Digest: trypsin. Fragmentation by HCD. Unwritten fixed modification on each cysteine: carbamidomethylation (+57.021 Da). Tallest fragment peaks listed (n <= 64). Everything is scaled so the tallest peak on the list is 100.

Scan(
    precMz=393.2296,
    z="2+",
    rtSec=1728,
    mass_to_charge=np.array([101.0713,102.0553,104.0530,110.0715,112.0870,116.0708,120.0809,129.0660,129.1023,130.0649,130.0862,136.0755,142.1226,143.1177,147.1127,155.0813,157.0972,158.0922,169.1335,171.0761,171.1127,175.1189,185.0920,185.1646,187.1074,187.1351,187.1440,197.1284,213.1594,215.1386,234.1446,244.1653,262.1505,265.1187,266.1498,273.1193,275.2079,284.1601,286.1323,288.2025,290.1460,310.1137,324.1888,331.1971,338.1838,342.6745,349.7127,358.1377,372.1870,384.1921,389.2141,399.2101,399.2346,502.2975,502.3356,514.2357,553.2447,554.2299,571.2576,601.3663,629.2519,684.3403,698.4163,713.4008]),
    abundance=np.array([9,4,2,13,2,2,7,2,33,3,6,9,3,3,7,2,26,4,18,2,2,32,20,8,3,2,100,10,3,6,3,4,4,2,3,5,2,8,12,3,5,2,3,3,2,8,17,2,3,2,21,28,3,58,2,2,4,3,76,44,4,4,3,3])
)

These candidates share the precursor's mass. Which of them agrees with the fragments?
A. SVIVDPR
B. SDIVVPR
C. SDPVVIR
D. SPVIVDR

SPVIVDR, listed as D.

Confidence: 99%
Assigned peaks: 112.09 imm. R-NH3, 157.10 a2, 158.09 y1-NH3, 175.12 y1, 185.09 b2, 266.15 b3-H2O, 273.12 y2-NH3, 284.16 b3, 290.15 y2, 349.71 y6++, 372.19 y3-NH3, 389.21 y3, 502.30 y4, 601.37 y5, 698.42 y6